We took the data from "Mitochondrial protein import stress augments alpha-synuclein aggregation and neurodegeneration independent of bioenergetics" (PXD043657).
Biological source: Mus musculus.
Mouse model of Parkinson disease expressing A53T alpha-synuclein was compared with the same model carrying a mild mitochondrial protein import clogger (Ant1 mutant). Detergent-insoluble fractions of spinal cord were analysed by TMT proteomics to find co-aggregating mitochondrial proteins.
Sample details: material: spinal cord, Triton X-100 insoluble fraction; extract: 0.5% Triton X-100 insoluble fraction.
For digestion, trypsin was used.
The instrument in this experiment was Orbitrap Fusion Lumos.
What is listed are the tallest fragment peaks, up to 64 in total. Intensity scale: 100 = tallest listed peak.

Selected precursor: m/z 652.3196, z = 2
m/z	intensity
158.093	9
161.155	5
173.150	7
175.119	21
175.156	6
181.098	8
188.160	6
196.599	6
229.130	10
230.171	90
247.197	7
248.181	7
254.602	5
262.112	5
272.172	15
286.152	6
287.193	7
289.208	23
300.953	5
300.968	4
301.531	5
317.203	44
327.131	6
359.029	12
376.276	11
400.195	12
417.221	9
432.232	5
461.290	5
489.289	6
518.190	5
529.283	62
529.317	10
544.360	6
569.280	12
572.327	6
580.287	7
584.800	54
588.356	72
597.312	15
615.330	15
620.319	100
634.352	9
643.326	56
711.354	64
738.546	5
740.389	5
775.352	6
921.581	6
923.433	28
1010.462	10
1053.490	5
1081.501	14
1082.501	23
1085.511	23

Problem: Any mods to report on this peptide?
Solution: Yes. The peptide carries the following: a TMT 6/10/11-plex tag on the N-terminus and oxidation on M6.

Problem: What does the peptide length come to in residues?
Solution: The peptide has 9 residues.

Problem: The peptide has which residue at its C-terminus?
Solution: Arginine, symbol R.

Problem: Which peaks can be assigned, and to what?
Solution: parent-CH4SO^2+ (620.319); cleaved tag (230.171); y6-CH4SO (711.354); b3 (529.283); b4 (643.326); b1 (317.203); y8-CH4SO (923.433); a1 (289.208); y1 (175.119); y5-CH4SO (597.312); a4 (615.330); y3-NH3 (400.195); y1-NH3 (158.093); y3 (417.221); y2-NH3 (286.152); y6 (775.352); int PDN (327.131)

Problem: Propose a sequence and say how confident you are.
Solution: (tmt)-SPDNPM(ox)NQR
Probability correct: 0.99